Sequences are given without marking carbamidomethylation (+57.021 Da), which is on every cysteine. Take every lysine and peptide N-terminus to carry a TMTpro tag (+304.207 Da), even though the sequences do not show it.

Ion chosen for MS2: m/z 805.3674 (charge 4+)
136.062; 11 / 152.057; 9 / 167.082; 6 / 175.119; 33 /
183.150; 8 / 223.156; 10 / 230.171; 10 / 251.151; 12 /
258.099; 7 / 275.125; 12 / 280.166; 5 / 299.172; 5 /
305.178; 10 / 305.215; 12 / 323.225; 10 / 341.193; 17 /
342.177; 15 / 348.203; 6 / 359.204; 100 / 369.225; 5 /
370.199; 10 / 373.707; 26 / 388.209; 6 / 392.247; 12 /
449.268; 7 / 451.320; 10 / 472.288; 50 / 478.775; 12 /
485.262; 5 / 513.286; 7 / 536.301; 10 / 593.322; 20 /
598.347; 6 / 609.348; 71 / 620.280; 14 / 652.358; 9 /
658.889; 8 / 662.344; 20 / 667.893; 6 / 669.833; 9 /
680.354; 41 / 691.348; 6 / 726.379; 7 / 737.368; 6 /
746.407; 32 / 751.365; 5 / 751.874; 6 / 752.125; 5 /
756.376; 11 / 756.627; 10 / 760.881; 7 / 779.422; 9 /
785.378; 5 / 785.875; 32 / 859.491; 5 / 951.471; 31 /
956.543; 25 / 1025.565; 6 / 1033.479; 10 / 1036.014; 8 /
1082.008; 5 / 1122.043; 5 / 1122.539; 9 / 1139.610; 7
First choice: SGSGSVGNGSSRYS(ph)PSQNS(ph)PIHHIPSR as its M+2 isotope [0.55] / SGSGSVGNGSS(ph)RYSPSQNS(ph)PIHHIPSR as its M+2 isotope [0.15] / SGSGSVGNGS(ph)SRYSPSQNS(ph)PIHHIPSR as its M+2 isotope [0.15]
Source protein: Bcl-2-associated transcription factor 1 (Bclaf1, Q8K019); Protein positions: 271-297; Species: Mus musculus
Annotated peaks (top candidate): y1 175.119; int IH-CO 223.156; int IH 251.151; int HH 275.125; y5^2 305.178; whole tag 305.215; y3-H2O 341.193; y3-NH3 342.177; int PIH 348.203; y3 359.204; y6^2 373.707; int IHH 388.209; b1 392.247; b2 449.268; y4 472.288; y8^2 478.775; int PIHH 485.262; y9-H3PO4^2 513.286; b3 536.301; b4 593.322; int PIHHI 598.347; y5 609.348; a5 652.358; b5-H2O 662.344; b5 680.354; y13-H3PO4^2 726.379; y6 746.407; b6 779.422; b14-H3PO4^2 785.378; b14-H3PO4^2+i 785.875; y7 859.491; y8 956.543; y9-H3PO4 1025.565; y10-H3PO4 1139.610

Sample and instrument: This sample is of Mus musculus origin. Proteins were subjected to digestion with trypsin. Fragment spectra were generated by HCD and measured on Q Exactive HF.